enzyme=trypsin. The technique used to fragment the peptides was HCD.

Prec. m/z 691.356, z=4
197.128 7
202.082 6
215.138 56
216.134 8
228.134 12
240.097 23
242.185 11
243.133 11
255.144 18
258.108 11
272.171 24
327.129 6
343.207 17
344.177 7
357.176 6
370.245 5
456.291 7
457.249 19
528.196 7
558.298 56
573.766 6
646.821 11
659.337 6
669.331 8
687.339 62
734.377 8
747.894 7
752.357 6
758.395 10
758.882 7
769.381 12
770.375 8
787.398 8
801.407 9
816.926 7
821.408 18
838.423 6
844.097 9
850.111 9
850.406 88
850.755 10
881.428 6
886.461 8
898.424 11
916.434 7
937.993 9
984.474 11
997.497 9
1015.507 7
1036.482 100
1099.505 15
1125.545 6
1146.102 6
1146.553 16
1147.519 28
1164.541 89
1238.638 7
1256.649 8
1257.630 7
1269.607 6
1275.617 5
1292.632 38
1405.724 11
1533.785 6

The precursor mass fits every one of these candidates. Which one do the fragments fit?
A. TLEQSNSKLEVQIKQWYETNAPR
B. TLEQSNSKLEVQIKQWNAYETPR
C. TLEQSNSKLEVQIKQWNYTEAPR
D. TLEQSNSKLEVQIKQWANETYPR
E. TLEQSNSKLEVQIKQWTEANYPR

A
b and y ions matched: 18 for A, 14 for B, 15 for C, 14 for D and 14 for E.

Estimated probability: 0.99
Fragment ions: 272.17 [y(2)], 343.21 [y(3)], 457.25 [y(4)], 558.30 [y(5)], 687.34 [y(6)], 850.41 [y(7)], 1036.48 [y(8)], 1164.54 [y(9)], 1292.63 [y(10)], 646.82 [y(10)++], 1405.72 [y(11)], 1533.79 [y(12)], 816.93 [y(13)++], 937.99 [y(15)++], 1146.10 [y(19)++], 215.14 [b(2)], 344.18 [b(3)], 769.38 [b(19)+++], 255.14 [y(2)-NH3], 669.33 [y(6)-H2O], 1147.52 [y(9)-NH3], 573.77 [y(9)-H2O++], 1275.62 [y(10)-NH3], 758.40 [y(12)-H2O++], 758.88 [y(12)-NH3++], 197.13 [b(2)-H2O], 202.08 [int. SN], 216.13 [int. SK], 228.13 [int. VQ], 240.10 [int. EQ-H2O], 242.19 [int. KL], 243.13 [int. LE], 258.11 [int. EQ], 357.18 [int. EVQ], 370.25 [int. QIK]